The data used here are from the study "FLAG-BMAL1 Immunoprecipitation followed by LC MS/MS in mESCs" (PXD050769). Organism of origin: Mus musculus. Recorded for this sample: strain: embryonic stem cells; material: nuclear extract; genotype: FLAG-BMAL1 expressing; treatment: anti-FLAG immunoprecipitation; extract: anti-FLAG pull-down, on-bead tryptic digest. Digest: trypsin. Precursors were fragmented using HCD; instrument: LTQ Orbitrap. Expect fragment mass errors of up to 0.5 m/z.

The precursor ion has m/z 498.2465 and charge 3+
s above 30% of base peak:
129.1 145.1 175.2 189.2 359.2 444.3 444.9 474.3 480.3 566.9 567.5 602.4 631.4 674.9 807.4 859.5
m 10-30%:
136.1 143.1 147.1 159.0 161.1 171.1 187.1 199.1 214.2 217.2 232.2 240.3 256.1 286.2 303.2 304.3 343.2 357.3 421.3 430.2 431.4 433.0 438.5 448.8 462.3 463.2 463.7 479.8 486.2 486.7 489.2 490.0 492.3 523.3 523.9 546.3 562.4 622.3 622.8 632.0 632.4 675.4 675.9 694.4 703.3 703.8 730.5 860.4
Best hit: SGSESSVEQKN[Deamidated]LAR
Estimated probability: 98%
Matched intensity: 41% | Bonds covered: 12 of 13 | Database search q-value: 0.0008 | From protein: Serine/arginine repetitive matrix protein 2 (Srrm2, Q8BTI8) | Position in protein: 1473-1486 | Species: Mus musculus | Order not fixed by the main ion series: L12-A13
Fragment ions:
145.1  b2
175.2  y1
214.2  b3-18
232.2  b3
343.2  b4-18
359.2  y3
421.3  y7-18^2 or y11^3
430.2  y7^2 or b5-18
474.3  y4
479.8  y8^2
492.3  precursor-18^3
523.3  y9^2
566.9  y10^2
602.4  y5
631.4  y11^2
674.9  y12^2
703.3  y13^2
730.5  y6
859.5  y7
860.4  y7 M+1